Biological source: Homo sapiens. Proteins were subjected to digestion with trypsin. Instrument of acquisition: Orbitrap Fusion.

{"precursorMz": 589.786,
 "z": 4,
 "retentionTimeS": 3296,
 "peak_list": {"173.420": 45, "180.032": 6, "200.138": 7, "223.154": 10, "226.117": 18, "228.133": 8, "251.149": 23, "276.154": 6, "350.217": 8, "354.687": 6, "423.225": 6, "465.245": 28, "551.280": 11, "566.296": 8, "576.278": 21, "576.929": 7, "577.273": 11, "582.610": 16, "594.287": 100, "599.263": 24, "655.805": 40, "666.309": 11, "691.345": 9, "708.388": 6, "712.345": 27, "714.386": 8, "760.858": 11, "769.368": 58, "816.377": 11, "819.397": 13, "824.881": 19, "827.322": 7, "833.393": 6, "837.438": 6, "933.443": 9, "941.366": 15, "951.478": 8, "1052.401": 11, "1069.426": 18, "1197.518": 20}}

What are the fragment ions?
y2 +EK: 276.15
y3 +F: 423.23
y4 +Q: 551.28
y5 +D: 666.31
y6 +C[Carboxymethyl]: 827.32
y7 +N: 941.37
y8 +Q: 1069.43
y9 +K: 1197.52
y9++: 599.26
y10++ +I: 655.81
y11++ +L: 712.35
y12++ +N: 769.37
y13++ +Q: 833.39
b2 +HL: 251.15
b3 +V: 350.22
b4 +D: 465.25
b5 +E: 594.29
b6 +P: 691.35
b7 +Q: 819.40
b8 +N: 933.44
b12++: 708.39
y8-NH3: 1052.40
y12-NH3++: 760.86
y13-NH3++: 824.88
b5-H2O: 576.28
a2: 223.15
a5: 566.30
int. NL-CO: 200.14
int. PQ: 226.12
int. NL: 228.13

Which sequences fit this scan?
HLVDEPQNLIKQNC[Carboxymethyl]DQFEK
Certainty: firm, 99%